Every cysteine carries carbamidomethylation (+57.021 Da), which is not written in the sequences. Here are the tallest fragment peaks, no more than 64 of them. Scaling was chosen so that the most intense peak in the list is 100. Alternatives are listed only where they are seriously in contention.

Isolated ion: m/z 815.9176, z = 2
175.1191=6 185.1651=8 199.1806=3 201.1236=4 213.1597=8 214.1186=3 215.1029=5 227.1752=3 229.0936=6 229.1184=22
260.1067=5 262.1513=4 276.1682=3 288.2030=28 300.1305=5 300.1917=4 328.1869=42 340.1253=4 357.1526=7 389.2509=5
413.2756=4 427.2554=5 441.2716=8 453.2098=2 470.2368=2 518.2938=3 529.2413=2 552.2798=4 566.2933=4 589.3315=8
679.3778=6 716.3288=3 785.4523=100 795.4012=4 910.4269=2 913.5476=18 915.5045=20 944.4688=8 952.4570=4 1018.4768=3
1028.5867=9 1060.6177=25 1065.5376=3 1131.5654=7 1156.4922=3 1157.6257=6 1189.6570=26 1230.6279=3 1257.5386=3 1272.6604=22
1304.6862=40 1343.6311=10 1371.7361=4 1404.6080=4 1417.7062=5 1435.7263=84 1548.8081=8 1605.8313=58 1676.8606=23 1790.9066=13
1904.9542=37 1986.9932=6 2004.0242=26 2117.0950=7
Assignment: AGMVDEIVHLYDIR
Estimated probability: 99%
PTMs: none | Elemental formula: C72H115N19O22S | Precursor mass error: +1.3 ppm | Backbone bonds with an ion: 9 of 13 | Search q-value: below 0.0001 | Observed mass: 1629.821 Da
Peak labels:
| m/z | ion |
|---|---|
| 175.1191 | y1 |
| 260.1067 | b3 |
| 288.2030 | y2 |
| 566.2933 | y4 |
| 679.3778 | y5 |
| 716.3288 | b7 |
| 915.5045 | y7 |
| 952.4570 | b9 |
| 1028.5867 | y8 |
| 1065.5376 | b10 |
| 1157.6257 | y9 |
| 1272.6604 | y10 |
| 1343.6311 | b12 |
| 1371.7361 | y11 |
Probably co-isolated: IDVLVNNAGIMDEFKPVAEITR, charge 3, m/z 815.44; its peaks: b2 229.1184, y2 276.1682, b3 328.1869, y3 389.2509, b4 441.2716, y4 518.2938, y5 589.3315, y7 785.4523, y8 913.5476, y9 1060.6177, y10 1189.6570, y11 1304.6862, y12 1435.7263, y13 1548.8081, y14 1605.8313, y15 1676.8606, y16 1790.9066, y17 1904.9542, y18 2004.0242, y19 2117.0950

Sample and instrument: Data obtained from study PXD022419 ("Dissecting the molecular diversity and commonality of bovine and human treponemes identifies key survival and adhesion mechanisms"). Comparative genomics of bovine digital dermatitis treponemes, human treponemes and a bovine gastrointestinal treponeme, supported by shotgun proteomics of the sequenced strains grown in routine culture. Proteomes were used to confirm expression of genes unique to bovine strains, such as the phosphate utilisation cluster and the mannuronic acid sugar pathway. Digest: trypsin. The instrument was Q Exactive.